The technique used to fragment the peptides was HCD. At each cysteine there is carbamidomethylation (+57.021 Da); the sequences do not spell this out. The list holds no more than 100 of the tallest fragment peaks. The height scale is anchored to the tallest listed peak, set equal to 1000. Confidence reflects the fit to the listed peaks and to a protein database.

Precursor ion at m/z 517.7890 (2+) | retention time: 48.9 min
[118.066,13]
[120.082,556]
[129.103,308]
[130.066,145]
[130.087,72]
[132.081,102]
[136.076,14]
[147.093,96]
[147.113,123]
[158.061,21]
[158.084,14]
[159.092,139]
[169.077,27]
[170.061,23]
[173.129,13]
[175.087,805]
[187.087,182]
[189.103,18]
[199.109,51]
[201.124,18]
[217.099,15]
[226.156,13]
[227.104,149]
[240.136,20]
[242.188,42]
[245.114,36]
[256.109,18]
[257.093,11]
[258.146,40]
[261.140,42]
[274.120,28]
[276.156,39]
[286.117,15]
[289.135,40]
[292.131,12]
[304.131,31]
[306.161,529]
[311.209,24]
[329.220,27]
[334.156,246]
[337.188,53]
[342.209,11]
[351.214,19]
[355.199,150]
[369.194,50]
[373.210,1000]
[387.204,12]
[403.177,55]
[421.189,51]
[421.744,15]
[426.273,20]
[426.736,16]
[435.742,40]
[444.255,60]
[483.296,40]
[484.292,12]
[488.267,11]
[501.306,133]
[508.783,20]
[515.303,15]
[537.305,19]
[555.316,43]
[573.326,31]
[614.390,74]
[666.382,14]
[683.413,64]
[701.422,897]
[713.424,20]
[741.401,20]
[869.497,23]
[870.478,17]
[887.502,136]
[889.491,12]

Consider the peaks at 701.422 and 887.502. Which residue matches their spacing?
The gap amounts to 186.080; the matching residue is tryptophan (W) at residue mass 186.079.

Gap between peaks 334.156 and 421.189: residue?
Taking the difference yields 87.033, in agreement with serine (S), residue mass 87.032.

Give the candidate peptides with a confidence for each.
{"FWSLKPEK": "firm"}

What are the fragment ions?
imm. F at 120.082 | y1-H2O at 129.103 | y1-NH3 at 130.087 | y1 at 147.113 | imm. W at 159.092 | int. SL-CO at 173.129 | int. PE-CO at 199.109 | int. SL at 201.124 | int. KP at 226.156 | int. PE at 227.104 | int. LK at 242.188 | int. WS-H2O at 256.109 | y2-H2O at 258.146 | int. WS at 274.120 | y2 at 276.156 | a2 at 306.161 | int. SLK-H2O at 311.209 | int. SLK at 329.220 | b2 at 334.156 | y6-H2O^2 at 342.209 | y6^2 at 351.214 | y3-H2O at 355.199 | int. WSL-H2O at 369.194 | y3 at 373.210 | int. WSL at 387.204 | b3-H2O at 403.177 | b3 at 421.189 | int. SLKP at 426.273 | y7-NH3^2 at 435.742 | y7^2 at 444.255 | y4-H2O at 483.296 | y4 at 501.306 | prec-H2O^2 at 508.783 | int. WSLK at 515.303 | y5 at 614.390 | y6-H2O at 683.413 | y6 at 701.422 | y7-H2O at 869.497 | y7-NH3 at 870.478 | y7 at 887.502